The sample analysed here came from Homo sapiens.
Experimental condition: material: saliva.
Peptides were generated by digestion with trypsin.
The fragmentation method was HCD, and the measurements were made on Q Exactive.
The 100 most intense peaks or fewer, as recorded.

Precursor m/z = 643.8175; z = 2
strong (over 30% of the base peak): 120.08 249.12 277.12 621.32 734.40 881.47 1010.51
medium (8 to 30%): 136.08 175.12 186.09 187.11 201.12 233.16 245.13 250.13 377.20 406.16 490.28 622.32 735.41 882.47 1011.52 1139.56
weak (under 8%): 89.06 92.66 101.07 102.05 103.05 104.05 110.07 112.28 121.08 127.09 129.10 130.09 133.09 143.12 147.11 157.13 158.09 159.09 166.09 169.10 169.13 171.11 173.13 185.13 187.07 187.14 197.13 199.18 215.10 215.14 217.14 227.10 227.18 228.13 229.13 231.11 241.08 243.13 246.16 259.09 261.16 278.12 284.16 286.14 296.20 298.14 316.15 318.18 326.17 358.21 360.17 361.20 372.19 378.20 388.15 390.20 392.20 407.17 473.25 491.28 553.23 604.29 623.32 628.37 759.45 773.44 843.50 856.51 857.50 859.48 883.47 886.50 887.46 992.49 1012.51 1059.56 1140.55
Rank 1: FEEFIMLMAR - almost certain, 99%
Mods: none
Chemical formula: C59H91N13O15S2
Calculated monoisotopic mass: 1285.6199 Da
Share of listed intensity explained: 73%
Backbone bonds with an ion: 9 of 9
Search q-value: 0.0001
Observed mass: 1285.620 Da
Termini: one end was not made by the enzyme
Peak identities: imm E (102.05) | imm M (104.05) | imm F (120.08) | imm F isotope (121.08) | y1-NH3 (158.09) | y1 (175.12) | int IM-CO (217.14) | int FI-CO (233.16) | int EE-H2O (241.08) | int IM (245.13) | y2 (246.16) | a2 (249.12) | a2 isotope (250.13) | int EE (259.09) | int FI (261.16) | b2 (277.12) | b2 isotope (278.12) | y3-NH3 (360.17) | int EFI-H2O (372.19) | y3 (377.20) | y3 isotope (378.20) | b3-H2O (388.15) | int EFI (390.20) | int FIM (392.20) | b3 (406.16) | b3 isotope (407.17) | y4-NH3 (473.25) | y4 (490.28) | y4 isotope (491.28) | b4 (553.23) | y5-NH3 (604.29) | y5 (621.32) | y5 isotope (622.32) | y5 2nd isotope (623.32) | y6 (734.40) | y6 isotope (735.41) | y7 (881.47) | y7 isotope (882.47) | y7 2nd isotope (883.47) | y8-H2O (992.49) | y8 (1010.51) | y8 isotope (1011.52) | y9 (1139.56)